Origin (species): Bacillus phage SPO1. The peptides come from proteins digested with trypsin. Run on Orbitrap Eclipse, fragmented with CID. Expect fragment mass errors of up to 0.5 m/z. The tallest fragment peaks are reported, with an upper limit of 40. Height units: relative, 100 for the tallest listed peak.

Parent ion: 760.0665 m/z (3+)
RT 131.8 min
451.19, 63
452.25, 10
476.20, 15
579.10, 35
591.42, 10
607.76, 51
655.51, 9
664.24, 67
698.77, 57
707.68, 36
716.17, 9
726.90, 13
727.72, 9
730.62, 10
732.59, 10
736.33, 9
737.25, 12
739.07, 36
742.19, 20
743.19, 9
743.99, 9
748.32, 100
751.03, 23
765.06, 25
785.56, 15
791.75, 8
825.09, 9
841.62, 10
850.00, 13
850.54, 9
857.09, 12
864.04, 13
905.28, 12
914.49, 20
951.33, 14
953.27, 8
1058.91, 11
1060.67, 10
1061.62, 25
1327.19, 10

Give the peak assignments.
y1 451.19, y1 13C 452.25, y6(2+) 476.20, y2 579.10, b8(2+) 607.76, b9(2+) 664.24, b10-H2O(2+) 698.77, b10(2+) 707.68, b4 737.25, b11-H2O(2+) 748.32, y4 765.06, b12(2+) 785.56, b13(2+) 850.54, y5 864.04, b14-H2O(2+) 905.28, b14(2+) 914.49, y6 951.33, b6 953.27

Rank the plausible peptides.
[TMTpro]-GLDFSENM[Oxidation]LSVGEQK[TMTpro]
Confidence: confident, 99%

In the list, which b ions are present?
b4, b6, b8, b9, b10, b12, b13 and b14.

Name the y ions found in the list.
y1, y2, y4, y5 and y6.